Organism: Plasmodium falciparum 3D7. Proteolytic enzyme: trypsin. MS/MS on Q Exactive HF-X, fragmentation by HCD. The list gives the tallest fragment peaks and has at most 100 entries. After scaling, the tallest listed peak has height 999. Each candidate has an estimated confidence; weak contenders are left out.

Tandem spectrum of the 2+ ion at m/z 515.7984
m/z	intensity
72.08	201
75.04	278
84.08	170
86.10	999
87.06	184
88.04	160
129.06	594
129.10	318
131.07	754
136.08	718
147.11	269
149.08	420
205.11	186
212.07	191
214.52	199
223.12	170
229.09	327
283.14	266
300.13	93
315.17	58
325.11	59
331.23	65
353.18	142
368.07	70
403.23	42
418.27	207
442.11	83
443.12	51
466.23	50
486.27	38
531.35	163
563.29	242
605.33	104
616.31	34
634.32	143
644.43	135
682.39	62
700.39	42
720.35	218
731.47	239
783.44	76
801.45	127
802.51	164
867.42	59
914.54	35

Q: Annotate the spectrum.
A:
m/z 147.11: y1+
m/z 331.23: y3+
m/z 418.27: y4+
m/z 531.35: y5+
m/z 644.43: y6+
m/z 731.47: y7+
m/z 802.51: y8+
m/z 229.09: b2+
m/z 300.13: b3+
m/z 129.10: y1-H2O+
m/z 212.07: b2-NH3+
m/z 87.06: a1+
m/z 84.08: imm. K-NH3
m/z 86.10: imm. L/I

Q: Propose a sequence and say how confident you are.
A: NNASLISLAK - 99%
Probable co-eluting peptide: LTRDITTLAPSTMK (3+), giving y4+ 466.23, y5+ 563.29, y6+ 634.32, b7+ 801.45